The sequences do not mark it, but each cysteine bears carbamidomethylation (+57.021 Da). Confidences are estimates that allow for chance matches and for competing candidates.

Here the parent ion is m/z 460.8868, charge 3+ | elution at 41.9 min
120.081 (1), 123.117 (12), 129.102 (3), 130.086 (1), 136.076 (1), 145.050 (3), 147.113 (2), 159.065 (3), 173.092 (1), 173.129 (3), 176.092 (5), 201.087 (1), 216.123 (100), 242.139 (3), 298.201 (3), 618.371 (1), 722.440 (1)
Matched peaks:
ion	m/z
y1+	147.113
y1-H2O+	129.102
y1-NH3+	130.086
a2+	173.129
F immonium	120.081
Peptide matches:
- SLGM[+15.9949]SLDFHETK - possible, 60%
- another sequence or form - possible, 40%
Precursor neutral mass: 1379.639 Da

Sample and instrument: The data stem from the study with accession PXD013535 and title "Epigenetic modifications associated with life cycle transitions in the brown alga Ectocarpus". Organism of origin: Ectocarpus siliculosus. The sample: strain: Ec32; material: histones from isolated nuclei; extract: acid-extracted histones, SDS-PAGE gel band, protease digest. The protein sample was treated with trypsin for digestion. Setup: Q Exactive HF-X, HCD.